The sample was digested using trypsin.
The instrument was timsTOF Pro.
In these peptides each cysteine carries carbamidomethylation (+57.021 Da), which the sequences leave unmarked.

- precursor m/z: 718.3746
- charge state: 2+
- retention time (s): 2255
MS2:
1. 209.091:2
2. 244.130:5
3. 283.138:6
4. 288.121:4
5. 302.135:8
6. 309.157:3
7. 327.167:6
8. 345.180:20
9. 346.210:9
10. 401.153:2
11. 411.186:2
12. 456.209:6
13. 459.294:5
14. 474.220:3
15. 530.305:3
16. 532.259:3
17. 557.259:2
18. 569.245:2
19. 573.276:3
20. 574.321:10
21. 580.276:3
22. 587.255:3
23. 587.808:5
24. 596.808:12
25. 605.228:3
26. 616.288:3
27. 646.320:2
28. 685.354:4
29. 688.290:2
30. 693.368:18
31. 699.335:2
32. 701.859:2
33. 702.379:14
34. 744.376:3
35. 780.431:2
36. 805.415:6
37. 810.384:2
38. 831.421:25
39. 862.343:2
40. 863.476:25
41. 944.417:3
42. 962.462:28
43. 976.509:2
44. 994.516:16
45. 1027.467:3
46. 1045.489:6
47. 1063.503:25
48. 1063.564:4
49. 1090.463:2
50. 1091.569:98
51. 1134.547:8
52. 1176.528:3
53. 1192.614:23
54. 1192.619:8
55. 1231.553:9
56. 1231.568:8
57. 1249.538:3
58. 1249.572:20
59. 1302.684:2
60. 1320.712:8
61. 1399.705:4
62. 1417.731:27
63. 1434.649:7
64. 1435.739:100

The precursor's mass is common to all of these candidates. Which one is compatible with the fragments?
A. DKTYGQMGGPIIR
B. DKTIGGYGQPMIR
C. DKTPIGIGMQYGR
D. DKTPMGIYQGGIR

Option D: DKTPMGIYQGGIR. Matched ions (b and y): 6 for A, 6 for B, 7 for C and 11 for D.

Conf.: firm
What each peak is:
  244.130 b2
  327.167 b3-H2O
  345.180 b3
  530.305 y5
  573.276 b5
  587.808 y11-H2O 2+
  596.808 y11 2+
  693.368 y6
  863.476 y8
  994.516 y9
  1091.569 y10
  1192.614 y11
  1320.712 y12
  1435.739 p